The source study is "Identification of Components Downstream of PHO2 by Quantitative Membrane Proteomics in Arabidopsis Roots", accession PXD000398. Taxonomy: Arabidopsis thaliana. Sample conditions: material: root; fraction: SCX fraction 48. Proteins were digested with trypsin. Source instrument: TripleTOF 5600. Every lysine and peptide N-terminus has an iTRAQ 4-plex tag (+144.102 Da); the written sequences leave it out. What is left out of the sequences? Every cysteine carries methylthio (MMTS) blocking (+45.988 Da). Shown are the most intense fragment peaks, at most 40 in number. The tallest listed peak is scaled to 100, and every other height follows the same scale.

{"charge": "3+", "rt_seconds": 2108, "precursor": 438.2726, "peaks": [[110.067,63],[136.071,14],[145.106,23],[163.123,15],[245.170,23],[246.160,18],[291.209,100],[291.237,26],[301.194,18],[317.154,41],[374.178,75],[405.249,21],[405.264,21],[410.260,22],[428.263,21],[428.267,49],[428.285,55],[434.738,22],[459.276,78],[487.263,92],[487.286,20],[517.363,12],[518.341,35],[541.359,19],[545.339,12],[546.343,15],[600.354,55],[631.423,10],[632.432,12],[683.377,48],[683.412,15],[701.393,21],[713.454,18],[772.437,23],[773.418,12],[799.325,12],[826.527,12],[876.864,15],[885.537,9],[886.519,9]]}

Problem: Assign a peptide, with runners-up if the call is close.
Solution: GDGLLTAIHK
Reliability: fairly confident

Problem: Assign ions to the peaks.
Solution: b2 = 317.154 | b3 = 374.178 | y6-NH3^2+ = 405.249 | y2-H2O = 410.260 | y2 = 428.267 | b4 = 487.263 | y3 = 541.359 | b5 = 600.354 | b6-H2O = 683.377 | b6 = 701.393 | y5 = 713.454 | b7 = 772.437 | y6 = 826.527

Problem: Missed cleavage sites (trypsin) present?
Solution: None present.

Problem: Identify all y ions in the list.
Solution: y2, y3, y5 and y6.